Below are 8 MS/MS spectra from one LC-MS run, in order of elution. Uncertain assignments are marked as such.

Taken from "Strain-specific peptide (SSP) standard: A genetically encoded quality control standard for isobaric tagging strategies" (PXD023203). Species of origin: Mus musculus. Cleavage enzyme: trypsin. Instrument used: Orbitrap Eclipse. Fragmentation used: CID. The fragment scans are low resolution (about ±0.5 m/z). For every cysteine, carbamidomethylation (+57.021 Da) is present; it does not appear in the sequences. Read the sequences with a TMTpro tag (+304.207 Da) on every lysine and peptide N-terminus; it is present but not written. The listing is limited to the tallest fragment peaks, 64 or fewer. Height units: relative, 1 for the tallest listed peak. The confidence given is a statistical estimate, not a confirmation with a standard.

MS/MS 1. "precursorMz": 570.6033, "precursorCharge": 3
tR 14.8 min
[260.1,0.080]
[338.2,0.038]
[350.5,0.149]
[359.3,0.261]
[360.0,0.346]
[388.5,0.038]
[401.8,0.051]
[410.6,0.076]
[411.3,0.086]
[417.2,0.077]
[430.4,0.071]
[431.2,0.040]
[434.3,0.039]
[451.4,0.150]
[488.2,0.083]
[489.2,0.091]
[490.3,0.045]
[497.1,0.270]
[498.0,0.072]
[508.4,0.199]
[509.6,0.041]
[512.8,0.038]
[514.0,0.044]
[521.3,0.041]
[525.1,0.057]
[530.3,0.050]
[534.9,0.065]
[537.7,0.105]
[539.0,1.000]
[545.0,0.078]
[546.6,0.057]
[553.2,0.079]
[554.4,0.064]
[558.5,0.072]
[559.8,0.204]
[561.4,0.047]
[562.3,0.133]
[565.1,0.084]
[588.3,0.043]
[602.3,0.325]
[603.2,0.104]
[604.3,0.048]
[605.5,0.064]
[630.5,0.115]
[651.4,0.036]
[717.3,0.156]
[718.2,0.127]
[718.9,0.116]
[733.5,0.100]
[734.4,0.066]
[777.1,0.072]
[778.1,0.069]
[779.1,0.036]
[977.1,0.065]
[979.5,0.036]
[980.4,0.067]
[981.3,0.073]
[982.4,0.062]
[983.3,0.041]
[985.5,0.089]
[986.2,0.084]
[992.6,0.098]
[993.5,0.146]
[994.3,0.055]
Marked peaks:
y6-18	602.3
b7(2+)	497.1
y7(2+)	359.3
y7	717.3
y6-18 iso1	603.2
b4	733.5
b7	992.6
y10(2+)	489.2
y11(2+)	553.2
b1	434.3
Best match: EGIESGDPGTDDGR at M+1
Est. probability: 30%
Could also be: anything else (confidence 70%)

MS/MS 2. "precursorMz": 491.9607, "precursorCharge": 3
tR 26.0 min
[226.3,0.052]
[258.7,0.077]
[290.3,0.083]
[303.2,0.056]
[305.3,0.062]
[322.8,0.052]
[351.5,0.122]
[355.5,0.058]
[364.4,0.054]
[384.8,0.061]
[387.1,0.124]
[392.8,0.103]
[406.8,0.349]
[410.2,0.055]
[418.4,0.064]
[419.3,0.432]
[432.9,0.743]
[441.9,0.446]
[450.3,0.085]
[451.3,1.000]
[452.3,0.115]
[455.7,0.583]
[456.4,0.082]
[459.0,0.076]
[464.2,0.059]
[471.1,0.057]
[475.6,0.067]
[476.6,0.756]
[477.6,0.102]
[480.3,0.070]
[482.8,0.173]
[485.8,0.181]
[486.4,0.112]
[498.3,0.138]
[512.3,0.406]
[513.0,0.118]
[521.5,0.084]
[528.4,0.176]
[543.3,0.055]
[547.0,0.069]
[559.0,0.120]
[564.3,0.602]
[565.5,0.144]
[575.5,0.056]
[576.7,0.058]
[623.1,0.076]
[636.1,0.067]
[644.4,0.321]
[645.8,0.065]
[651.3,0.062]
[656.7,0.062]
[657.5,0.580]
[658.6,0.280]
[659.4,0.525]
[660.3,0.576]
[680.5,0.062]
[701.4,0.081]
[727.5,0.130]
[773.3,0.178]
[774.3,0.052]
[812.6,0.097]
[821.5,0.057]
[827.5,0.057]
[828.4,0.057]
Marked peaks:
y1	451.3
y2	564.3
b5(2+)	455.7
b1	419.3
b6(2+)	512.3
b3	644.4
y6(2+)	528.4
y2 iso1	565.5
b2-18	498.3
b4(2+)	387.1
y3(2+)	351.5
y1 iso1	452.3
y3	701.4
Best match: NPQT[Formyl]HLK
Est. probability: 90%
Share of listed intensity explained: 36%; Cleavages seen: 5 of 6

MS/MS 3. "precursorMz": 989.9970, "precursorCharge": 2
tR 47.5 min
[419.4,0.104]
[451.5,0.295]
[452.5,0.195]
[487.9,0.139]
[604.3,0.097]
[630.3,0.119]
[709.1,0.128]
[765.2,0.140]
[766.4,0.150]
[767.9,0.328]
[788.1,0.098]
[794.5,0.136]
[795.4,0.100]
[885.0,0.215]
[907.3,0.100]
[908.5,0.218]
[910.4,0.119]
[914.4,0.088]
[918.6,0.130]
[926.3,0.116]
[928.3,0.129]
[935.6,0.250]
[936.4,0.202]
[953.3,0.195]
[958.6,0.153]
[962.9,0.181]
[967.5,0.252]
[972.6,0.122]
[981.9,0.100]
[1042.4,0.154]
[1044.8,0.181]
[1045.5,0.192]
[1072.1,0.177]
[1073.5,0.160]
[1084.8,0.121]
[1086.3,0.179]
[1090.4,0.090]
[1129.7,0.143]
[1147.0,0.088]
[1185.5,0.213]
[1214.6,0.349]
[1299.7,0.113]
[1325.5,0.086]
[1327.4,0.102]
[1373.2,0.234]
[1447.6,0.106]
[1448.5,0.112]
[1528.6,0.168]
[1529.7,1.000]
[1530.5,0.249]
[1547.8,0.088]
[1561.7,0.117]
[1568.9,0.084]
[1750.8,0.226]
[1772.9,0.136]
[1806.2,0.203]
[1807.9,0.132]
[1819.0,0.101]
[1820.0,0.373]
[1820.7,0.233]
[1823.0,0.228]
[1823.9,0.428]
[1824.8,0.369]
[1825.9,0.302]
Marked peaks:
y1	451.5
b8	1185.5
b11	1528.6
y4	794.5
b1	419.4
b6	907.3
b3	604.3
Best match: NNASTDYDLS[Formyl]DK
Est. probability: 30%
Could also be: anything else (confidence 70%)

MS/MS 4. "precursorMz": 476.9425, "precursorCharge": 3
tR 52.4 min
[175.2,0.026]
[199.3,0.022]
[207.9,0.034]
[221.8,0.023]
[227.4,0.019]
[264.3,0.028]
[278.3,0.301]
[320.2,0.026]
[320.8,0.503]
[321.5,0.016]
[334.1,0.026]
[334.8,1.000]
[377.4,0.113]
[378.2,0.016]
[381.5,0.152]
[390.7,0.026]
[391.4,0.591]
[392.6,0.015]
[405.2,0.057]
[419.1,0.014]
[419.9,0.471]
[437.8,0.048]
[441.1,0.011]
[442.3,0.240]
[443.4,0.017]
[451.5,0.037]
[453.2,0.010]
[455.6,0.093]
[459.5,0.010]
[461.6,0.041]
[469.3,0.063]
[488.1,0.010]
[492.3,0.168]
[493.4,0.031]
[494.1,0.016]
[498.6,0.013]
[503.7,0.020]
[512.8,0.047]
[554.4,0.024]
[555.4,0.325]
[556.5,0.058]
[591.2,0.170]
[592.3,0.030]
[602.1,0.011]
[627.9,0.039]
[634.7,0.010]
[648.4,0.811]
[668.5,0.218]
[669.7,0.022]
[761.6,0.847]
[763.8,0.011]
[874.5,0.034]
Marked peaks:
b3(2+)	334.8
y7	761.6
y6	648.4
b4(2+)	391.4
b5(2+)	419.9
b2	555.4
b2(2+)	278.3
b1	442.3
b3	668.5
y5	591.2
y4	492.3
y7(2+)	381.5
b6(2+)	469.3
b2 iso1	556.5
y3	405.2
y8(2+)	437.8
b7(2+)	512.8
b9(2+)	627.9
y8	874.5
y4 iso1	493.4
y5 iso1	592.3
y1	175.2
b1(2+)	221.8
b3 iso1	669.7
b1 iso1	443.4
Best match: HLIIGVSS[Formyl]DR
Est. probability: 80%
Could also be: HLIIGVS[Formyl]SDR (confidence 5%); anything else (confidence 15%)

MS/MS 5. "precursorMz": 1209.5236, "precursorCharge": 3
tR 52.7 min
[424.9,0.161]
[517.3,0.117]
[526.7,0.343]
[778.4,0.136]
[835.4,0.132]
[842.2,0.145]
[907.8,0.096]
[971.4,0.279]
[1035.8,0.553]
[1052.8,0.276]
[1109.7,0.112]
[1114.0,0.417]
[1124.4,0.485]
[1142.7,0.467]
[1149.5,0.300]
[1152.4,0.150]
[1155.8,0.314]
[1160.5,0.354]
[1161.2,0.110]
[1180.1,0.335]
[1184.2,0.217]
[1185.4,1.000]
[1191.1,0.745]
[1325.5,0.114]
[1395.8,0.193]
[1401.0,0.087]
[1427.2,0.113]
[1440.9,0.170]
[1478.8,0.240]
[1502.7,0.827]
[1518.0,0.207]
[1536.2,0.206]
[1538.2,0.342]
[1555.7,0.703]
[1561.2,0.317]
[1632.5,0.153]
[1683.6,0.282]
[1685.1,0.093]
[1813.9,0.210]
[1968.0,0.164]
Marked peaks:
y11	1555.7
y25-18(2+)	1538.2
b15(2+)	971.4
b7	1052.8
b14	1813.9
y10	1440.9
y15-17	1968.0
y9	1325.5
b14(2+)	907.8
y12	1685.1
Best match: DLGHPVEEEDESGDQEDDDDEIDDGDK at M+1
Est. probability: 60%
Could also be: anything else (confidence 40%)

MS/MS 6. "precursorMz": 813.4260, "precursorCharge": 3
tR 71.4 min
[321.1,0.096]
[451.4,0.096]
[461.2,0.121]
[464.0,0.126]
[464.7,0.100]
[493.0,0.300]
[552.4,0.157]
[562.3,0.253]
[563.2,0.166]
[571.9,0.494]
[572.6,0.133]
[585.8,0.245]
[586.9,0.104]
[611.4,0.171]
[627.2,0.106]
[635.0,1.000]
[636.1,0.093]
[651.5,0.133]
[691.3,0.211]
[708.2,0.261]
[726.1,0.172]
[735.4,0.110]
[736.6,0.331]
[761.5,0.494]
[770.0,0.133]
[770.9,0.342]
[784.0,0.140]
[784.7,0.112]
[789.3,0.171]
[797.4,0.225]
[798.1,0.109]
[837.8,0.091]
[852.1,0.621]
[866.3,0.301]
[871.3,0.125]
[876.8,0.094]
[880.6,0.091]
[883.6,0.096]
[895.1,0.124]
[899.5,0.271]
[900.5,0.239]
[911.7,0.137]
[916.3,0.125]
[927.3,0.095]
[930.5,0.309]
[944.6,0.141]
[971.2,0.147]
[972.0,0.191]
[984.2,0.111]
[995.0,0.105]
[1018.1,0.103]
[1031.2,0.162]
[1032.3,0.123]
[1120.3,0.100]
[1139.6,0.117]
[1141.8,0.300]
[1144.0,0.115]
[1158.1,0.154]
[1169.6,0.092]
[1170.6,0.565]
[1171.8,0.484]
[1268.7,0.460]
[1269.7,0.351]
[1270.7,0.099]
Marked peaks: none
Best match: no confident match

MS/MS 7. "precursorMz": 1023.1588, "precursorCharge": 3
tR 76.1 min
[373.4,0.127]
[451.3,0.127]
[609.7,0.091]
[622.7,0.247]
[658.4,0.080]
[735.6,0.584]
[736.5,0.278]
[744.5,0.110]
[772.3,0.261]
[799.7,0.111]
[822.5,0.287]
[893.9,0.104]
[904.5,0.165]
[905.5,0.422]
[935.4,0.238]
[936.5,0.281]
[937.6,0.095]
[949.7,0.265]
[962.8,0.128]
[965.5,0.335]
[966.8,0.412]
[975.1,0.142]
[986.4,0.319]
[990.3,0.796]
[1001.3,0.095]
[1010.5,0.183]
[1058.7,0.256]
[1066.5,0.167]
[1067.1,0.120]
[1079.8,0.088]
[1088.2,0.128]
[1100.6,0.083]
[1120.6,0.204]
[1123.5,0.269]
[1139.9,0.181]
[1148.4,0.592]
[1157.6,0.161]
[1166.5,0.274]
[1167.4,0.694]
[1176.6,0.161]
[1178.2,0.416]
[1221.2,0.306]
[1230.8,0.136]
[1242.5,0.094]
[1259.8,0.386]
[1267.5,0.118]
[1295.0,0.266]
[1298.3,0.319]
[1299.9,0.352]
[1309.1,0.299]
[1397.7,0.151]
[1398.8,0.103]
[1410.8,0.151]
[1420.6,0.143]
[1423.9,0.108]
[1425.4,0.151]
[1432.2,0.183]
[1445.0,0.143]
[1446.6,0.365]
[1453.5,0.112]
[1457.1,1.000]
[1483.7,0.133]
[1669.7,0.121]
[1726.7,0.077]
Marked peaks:
b18(2+)	1148.4
b4	735.6
b9 or y20(2+)	1259.8
b21-18(2+)	1299.9
b15-18(2+)	965.5
b21(2+)	1309.1
b5 or b12(2+)	822.5
b4 iso1	736.5
y18(2+)	1166.5
y17(2+)	1123.5
y4 or y18-18(3+)	772.3
y5	935.4
b17(2+)	1066.5
y13(2+)	904.5
y8	1176.6
y18-18(2+)	1157.6
b11	1483.7
y1	451.3
y10	1423.9
b16-18(2+)	1001.3
y3	609.7
Best match: MLADSPPQDHSCCSGALYYGTK at M+1
Est. probability: 80%
Could also be: MLADSPPQ[Deamidated]DHSCCSGALYYGTK (confidence 10%)

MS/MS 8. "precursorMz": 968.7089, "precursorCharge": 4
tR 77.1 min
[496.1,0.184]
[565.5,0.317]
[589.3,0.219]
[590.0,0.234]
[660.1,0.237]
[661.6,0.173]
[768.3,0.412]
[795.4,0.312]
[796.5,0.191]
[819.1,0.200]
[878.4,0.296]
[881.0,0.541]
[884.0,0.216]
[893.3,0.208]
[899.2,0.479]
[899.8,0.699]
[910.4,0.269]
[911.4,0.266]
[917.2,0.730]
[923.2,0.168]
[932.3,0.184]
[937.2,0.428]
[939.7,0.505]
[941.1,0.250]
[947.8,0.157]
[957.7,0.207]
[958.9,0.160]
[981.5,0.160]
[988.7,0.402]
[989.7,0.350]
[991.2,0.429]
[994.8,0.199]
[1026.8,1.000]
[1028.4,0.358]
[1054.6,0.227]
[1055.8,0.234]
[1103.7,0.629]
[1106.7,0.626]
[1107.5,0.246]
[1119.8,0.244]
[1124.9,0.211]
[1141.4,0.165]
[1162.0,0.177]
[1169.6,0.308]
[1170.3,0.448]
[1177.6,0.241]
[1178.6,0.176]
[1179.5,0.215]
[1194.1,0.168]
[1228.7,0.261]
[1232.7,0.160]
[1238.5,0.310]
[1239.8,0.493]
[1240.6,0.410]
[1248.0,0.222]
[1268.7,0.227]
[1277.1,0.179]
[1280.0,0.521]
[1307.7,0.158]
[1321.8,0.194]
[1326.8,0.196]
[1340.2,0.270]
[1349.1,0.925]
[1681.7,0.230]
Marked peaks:
b7	1106.7
b20(2+)	1280.0
y14(2+)	939.7
y2	565.5
y4	795.4
y18(2+)	1169.6
b5	878.4
y5	910.4
b7 iso1	1107.5
y8	1177.6
y16(2+)	1054.6
y8(2+)	589.3
y5-17	893.3
b9	1321.8
y4 iso1	796.5
y8 iso1	1178.6
b18-18(2+)	1141.4
y6	981.5
b14(2+)	947.8
Best match: DELTDLDQSNVTEETPEGEEHPVADTENK and a sodium ion in place of a proton (+21.982 Da), position not fixed by the fragments
Est. probability: 40%
Could also be: anything else (confidence 60%)